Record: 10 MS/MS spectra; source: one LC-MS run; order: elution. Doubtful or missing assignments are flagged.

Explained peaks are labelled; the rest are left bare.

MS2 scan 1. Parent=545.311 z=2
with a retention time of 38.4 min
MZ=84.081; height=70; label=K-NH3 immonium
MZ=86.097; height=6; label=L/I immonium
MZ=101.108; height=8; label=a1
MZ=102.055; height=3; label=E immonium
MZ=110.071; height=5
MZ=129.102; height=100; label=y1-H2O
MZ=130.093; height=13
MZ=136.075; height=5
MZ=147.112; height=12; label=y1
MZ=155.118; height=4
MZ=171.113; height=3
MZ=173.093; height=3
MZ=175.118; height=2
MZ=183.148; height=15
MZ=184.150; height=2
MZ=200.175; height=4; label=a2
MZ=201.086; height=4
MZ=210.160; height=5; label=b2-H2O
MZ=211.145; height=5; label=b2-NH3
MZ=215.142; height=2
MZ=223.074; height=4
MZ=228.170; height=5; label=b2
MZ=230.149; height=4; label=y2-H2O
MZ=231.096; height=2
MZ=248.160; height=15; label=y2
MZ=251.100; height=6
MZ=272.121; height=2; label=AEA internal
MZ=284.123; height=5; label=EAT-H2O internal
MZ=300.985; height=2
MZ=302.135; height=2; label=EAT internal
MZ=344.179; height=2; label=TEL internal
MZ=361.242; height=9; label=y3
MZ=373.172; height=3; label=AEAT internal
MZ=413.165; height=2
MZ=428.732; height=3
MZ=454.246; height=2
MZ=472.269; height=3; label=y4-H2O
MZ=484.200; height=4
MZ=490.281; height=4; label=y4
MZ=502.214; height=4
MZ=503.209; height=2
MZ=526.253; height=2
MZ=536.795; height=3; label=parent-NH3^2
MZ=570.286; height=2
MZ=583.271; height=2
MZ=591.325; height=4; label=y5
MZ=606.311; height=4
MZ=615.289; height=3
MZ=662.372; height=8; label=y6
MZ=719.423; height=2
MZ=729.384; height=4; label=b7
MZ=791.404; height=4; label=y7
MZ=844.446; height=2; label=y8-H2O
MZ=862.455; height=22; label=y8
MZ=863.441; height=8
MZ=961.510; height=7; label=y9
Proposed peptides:
1. KVAEATELTK [very high]
From protein: DNA-binding protein HU (hup, A0A0H2ZMW4)
Species: Streptococcus pneumoniae
Precursor neutral mass: 1088.607 Da

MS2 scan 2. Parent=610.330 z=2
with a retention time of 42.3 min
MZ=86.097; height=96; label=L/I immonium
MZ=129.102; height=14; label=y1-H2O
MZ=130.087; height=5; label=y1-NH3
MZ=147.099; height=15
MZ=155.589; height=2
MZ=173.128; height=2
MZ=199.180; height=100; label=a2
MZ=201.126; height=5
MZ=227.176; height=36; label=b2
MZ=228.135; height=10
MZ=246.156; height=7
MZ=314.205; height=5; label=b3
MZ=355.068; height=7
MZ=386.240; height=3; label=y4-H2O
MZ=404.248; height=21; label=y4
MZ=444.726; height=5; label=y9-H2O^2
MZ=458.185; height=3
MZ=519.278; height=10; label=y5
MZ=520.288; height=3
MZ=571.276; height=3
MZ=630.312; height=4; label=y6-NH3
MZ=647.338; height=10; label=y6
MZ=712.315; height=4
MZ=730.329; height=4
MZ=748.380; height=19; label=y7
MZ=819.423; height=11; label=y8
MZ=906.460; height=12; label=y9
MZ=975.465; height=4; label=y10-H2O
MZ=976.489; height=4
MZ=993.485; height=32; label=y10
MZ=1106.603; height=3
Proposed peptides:
1. LLSSATQN[Deamidated]GTVK [very high]
From protein: Beta sliding clamp (dnaN, O06672)
Species: Streptococcus pneumoniae
Precursor neutral mass: 1218.645 Da

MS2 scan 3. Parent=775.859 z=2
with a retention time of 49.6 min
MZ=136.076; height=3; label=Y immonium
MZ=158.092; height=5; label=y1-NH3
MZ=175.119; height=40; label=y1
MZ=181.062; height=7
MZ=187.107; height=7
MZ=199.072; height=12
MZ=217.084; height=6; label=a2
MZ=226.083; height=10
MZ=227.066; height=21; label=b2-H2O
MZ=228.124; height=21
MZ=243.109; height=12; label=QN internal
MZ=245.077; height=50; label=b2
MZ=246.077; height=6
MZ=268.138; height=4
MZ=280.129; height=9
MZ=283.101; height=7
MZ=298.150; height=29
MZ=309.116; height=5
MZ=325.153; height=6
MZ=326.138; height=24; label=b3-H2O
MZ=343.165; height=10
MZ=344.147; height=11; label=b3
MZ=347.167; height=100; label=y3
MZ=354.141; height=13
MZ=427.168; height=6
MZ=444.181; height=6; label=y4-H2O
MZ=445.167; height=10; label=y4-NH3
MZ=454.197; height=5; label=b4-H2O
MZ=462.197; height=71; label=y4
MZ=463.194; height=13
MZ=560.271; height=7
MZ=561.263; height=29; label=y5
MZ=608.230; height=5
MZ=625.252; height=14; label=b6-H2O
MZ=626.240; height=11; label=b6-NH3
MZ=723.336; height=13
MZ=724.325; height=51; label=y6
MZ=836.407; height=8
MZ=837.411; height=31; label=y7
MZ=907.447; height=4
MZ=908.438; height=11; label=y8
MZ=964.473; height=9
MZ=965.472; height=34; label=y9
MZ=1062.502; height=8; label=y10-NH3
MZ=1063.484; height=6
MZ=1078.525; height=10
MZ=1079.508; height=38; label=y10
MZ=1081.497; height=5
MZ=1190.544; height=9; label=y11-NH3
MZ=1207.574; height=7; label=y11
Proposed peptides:
1. EDVQNGAIYVN[Deamidated]GDR [very high]
From protein: Tyrosine--tRNA ligase (tyrS, Q04I74)
Species: Streptococcus pneumoniae
Precursor neutral mass: 1549.703 Da

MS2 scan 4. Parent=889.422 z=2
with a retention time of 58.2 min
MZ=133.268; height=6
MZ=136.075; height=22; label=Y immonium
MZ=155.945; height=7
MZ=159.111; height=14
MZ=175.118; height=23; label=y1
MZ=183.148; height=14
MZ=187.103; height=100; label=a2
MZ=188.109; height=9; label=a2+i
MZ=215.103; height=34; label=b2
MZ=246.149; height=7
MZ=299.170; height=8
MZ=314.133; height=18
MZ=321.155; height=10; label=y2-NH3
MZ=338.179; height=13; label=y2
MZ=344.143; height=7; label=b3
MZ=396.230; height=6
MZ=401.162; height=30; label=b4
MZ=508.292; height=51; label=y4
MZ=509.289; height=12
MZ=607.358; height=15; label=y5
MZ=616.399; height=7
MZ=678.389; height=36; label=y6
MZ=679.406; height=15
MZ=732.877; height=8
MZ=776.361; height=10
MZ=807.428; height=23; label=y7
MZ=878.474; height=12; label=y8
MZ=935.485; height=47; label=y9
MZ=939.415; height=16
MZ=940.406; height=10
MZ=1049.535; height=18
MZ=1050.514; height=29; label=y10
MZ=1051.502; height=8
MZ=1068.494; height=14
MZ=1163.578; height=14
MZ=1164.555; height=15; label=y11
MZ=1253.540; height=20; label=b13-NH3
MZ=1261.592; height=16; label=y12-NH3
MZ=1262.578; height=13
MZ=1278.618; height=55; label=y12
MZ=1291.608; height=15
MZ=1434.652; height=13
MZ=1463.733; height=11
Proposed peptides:
1. DVEGVNNN[Deamidated]GAEAVGLYR [high]
From protein: Phosphoenolpyruvate-protein phosphotransferase (ptsI, A0A0H2ZMY1)
Species: Streptococcus pneumoniae
Precursor neutral mass: 1776.829 Da

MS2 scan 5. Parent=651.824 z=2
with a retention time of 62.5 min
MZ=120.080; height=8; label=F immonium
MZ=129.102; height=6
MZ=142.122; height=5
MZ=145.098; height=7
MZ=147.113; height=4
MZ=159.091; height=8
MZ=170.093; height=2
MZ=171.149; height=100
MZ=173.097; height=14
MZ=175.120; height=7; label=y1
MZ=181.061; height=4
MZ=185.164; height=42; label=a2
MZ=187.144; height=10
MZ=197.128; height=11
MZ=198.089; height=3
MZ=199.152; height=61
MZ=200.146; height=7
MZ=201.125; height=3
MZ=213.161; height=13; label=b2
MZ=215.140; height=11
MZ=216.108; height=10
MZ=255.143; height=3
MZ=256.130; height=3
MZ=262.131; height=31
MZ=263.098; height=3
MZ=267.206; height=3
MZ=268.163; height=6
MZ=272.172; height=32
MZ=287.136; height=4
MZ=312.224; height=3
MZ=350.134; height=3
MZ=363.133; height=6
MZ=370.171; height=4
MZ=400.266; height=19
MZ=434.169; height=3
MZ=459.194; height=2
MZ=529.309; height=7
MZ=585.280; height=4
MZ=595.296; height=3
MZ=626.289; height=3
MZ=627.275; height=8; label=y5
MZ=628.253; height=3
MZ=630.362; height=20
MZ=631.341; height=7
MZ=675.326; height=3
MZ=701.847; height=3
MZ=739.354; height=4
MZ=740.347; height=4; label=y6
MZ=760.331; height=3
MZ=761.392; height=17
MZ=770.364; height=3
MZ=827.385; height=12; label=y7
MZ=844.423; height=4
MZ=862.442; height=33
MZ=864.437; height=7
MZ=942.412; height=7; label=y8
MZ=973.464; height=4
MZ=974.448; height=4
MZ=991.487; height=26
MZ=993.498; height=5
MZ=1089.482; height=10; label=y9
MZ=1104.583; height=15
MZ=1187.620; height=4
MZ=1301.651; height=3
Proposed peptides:
1. VIFDSISYDSR picked at isotope +1 [high]
From protein: UDP-N-acetylmuramoyl-L-alanyl-D-glutamate--L-lysine ligase (murE, Q04JL8)
Species: Streptococcus pneumoniae
Precursor neutral mass: 1301.633 Da (M+1 peak)

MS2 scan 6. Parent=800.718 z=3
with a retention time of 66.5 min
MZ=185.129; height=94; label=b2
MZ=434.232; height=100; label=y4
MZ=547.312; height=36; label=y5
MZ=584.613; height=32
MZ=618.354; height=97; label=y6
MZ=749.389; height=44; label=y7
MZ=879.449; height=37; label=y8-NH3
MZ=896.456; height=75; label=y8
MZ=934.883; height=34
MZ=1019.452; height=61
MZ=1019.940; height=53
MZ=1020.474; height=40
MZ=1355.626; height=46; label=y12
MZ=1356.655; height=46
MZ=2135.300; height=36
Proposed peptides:
1. AIIGDGGAM[Oxidation]GGKDSQEFMAITSAR picked at isotope +1 [high]
From protein: Proline--tRNA ligase (proS, Q04MI4)
Species: Streptococcus pneumoniae
Precursor neutral mass: 2399.132 Da (M+1 peak)

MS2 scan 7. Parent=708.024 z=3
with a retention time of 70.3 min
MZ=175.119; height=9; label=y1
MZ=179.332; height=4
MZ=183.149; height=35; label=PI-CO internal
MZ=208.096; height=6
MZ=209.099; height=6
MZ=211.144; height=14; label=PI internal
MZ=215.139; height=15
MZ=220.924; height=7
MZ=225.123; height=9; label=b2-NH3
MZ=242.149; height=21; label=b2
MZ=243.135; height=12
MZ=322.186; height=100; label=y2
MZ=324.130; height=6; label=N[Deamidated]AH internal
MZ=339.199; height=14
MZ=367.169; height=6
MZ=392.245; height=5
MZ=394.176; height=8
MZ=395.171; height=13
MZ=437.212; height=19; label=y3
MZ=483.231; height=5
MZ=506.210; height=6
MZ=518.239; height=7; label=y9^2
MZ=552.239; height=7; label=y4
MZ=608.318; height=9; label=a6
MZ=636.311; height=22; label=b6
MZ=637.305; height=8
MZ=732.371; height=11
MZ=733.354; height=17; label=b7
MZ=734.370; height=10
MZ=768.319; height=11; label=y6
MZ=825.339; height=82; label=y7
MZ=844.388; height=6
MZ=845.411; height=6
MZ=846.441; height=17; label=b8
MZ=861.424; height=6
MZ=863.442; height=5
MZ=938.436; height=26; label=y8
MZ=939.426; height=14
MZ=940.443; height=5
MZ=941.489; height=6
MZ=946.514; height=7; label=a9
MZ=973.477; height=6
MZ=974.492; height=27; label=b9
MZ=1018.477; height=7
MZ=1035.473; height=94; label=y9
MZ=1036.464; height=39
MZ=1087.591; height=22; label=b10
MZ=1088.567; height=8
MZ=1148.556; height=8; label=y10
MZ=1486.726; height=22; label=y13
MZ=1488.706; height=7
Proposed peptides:
1. LQAN[Deamidated]AHPIQLPIGSEDDFR [high]
2. LQ[Deamidated]ANAHPIQLPIGSEDDFR [very low]
Localization is not certain.
From protein: Elongation factor G (fusA, Q04MH7)
Species: Streptococcus pneumoniae
Precursor neutral mass: 2121.050 Da

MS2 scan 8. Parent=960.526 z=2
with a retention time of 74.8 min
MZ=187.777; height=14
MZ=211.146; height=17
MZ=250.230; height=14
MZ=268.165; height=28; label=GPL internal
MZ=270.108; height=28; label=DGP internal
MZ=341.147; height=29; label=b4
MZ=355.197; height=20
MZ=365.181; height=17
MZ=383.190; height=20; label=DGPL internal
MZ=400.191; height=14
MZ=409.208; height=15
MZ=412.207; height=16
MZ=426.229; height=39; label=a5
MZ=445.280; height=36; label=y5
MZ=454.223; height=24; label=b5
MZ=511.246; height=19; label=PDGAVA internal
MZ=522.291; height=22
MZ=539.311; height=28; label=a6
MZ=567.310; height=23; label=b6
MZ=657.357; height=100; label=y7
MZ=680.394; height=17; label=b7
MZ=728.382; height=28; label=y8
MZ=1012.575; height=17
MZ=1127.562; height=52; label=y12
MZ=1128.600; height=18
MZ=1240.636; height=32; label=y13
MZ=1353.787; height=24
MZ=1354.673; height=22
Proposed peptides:
1. ADGPLIILN[Deamidated]GNLAPDGAVAK [moderate]
2. ADGPLIILNGN[Deamidated]LAPDGAVAK [very low]
From protein: Dihydroxy-acid dehydratase (ilvD, Q04I44)
Species: Streptococcus pneumoniae
Precursor neutral mass: 1919.037 Da

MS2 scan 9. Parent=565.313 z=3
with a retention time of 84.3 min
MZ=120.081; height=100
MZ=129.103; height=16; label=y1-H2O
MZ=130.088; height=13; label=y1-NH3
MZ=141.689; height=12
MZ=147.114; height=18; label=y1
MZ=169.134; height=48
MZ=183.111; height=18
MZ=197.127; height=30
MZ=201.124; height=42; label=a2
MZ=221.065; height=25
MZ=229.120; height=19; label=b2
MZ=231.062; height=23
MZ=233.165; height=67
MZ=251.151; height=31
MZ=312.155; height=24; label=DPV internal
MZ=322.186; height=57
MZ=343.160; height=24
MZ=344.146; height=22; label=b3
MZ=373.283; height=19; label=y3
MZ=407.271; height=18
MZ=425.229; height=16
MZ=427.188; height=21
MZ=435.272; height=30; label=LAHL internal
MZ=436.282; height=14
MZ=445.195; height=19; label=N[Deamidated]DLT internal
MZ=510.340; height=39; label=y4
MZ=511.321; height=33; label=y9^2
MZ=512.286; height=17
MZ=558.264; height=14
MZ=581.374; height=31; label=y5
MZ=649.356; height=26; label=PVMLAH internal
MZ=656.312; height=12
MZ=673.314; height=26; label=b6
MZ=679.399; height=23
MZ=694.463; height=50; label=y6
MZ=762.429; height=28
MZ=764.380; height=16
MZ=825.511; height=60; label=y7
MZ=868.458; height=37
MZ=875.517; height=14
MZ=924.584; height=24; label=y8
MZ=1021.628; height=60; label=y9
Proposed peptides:
1. IN[Deamidated]DLTDPVMLAHLLK [high]
From protein: Glyceraldehyde-3-phosphate dehydrogenase (gap, A0A0H2ZNS0)
Species: Streptococcus pneumoniae
Precursor neutral mass: 1692.917 Da

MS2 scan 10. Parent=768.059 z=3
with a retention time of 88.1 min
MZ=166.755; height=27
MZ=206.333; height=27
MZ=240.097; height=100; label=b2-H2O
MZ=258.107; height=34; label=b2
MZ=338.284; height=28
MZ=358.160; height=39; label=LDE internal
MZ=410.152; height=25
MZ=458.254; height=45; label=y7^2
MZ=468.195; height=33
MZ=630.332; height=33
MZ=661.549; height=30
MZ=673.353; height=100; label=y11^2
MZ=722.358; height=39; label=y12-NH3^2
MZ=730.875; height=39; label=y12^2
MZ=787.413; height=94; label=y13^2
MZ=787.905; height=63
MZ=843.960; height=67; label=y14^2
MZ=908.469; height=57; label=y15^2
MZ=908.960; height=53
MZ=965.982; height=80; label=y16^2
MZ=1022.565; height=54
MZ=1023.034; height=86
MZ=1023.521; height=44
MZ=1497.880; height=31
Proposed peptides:
1. EQLDEILDTLTDREENVLR picked at isotope +1 [high]
From protein: RNA polymerase sigma factor SigA (sigA, P0A4I9)
Species: Streptococcus pneumoniae
Precursor neutral mass: 2301.155 Da (M+1 peak)

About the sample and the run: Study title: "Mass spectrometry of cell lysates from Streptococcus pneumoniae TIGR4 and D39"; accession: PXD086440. Species listed for the study: Streptococcus pneumoniae TIGR4 and Streptococcus pneumoniae D39. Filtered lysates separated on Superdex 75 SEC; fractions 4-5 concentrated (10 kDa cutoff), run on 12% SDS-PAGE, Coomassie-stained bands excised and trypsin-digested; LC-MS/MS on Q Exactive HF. Sample details: strain: D39; genotype: wild type; material: cell lysate; extract: size-exclusion fractions 4-5, >10 kDa, SDS-PAGE band. Protease: trypsin. For these measurements the instrument was Q Exactive HF.